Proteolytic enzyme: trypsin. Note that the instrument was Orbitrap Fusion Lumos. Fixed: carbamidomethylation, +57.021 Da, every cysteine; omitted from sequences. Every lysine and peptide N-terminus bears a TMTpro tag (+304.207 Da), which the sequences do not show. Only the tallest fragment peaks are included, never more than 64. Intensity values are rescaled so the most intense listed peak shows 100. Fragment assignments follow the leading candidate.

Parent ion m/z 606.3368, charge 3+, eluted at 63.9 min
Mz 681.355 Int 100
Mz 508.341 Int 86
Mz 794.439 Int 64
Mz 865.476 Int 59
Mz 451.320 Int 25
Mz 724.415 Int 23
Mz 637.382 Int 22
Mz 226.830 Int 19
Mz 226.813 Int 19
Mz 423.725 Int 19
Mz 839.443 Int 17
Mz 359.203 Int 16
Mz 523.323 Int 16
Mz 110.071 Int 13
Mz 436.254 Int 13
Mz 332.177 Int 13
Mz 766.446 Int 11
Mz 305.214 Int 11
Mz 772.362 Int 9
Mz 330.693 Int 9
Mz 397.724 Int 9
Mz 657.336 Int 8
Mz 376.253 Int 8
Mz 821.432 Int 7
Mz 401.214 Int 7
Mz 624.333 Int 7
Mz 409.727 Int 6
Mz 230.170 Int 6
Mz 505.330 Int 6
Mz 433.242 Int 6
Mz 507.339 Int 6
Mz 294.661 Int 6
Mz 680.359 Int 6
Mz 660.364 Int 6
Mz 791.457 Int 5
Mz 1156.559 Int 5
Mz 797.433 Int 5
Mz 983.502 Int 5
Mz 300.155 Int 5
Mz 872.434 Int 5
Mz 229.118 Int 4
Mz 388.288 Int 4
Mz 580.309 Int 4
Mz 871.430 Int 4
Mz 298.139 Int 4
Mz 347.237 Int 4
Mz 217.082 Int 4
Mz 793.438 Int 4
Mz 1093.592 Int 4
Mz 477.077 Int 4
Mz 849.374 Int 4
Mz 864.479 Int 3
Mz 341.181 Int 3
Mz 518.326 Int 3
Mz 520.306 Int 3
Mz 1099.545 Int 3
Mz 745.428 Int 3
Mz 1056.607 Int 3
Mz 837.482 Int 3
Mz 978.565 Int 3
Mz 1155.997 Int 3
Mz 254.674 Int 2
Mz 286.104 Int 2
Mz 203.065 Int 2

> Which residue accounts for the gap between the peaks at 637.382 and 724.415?
gap=87.033; residue=serine (S); residue mass=87.032

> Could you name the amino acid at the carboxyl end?
Lysine [K].

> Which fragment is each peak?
[(203.065, "internal-DS"), (217.082, "internal-SE"), (229.118, "internal-LD"), (254.674, "y2^2+"), (300.155, "internal-ALD"), (305.214, "tag ion"), (436.254, "b1"), (451.320, "y1"), (508.341, "y2"), (624.333, "b3"), (637.382, "y3"), (681.355, "b4"), (724.415, "y4"), (766.446, "a5"), (794.439, "b5"), (821.432, "y5-H2O"), (837.482, "a6"), (839.443, "y5"), (865.476, "b6"), (978.565, "b7"), (1093.592, "b8")]

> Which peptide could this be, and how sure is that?
* MSTGLALDSEGK, secure
Probably mixed in: AFHGEVVDYATFR (3+), giving b2 523.323, y5 657.336, y6 772.362, y7 871.430, y9 1099.545, y10 1156.559